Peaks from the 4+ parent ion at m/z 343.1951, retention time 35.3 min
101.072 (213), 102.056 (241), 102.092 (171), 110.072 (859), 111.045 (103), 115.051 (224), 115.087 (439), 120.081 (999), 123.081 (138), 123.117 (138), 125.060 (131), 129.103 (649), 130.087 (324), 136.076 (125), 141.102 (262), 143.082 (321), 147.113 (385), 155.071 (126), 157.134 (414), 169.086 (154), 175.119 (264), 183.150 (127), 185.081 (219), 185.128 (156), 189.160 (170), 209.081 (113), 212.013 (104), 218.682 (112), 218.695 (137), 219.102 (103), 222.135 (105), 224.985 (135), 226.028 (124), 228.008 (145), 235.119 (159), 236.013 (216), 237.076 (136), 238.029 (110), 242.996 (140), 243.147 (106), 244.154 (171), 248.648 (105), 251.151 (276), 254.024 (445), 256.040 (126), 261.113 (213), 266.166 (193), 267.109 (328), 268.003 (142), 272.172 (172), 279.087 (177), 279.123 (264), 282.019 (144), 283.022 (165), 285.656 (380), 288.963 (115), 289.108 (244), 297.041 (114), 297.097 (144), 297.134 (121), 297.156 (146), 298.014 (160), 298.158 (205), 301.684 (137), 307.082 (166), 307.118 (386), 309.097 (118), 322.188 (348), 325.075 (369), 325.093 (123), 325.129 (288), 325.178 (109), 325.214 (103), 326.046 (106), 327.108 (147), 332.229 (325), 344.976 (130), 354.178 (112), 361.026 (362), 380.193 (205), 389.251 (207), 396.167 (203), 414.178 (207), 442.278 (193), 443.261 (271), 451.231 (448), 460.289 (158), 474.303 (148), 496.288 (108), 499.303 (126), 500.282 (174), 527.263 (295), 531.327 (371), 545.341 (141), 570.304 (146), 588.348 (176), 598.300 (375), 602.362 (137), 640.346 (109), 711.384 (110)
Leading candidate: AIHEFLAAQK(gg)K
How sure: 99%
Modified residues: a diglycine remnant of ubiquitin on K10
Mass error: -0.1 ppm
Bonds covered: 8 of 10
From protein: Biorientation of chromosomes in cell division protein 1 (BOD1, Q96IK1)
Protein positions: 152-162
Measured neutral mass: 1368.751 Da
Marked peaks: 147.113 -> y1; 389.251 -> y2; 588.348 -> y4; 185.128 -> b2; 322.188 -> b3; 451.231 -> b4; 598.300 -> b5; 711.384 -> b6; 129.103 -> y1-H2O; 130.087 -> y1-NH3; 499.303 -> y3-H2O; 500.282 -> y3-NH3; 157.134 -> a2; 570.304 -> a5; 380.193 -> int IHE; 396.167 -> int HEF-H2O; 414.178 -> int HEF; 527.263 -> int IHEF; 101.072 -> Q immonium; 102.056 -> E immonium; 110.072 -> H immonium; 120.081 -> F immonium

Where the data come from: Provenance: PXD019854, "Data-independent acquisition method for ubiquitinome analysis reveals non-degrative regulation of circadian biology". The sample was prepared from Homo sapiens. The peptides come from proteins digested with trypsin. Acquisition details: instrument Q Exactive, fragmentation HCD.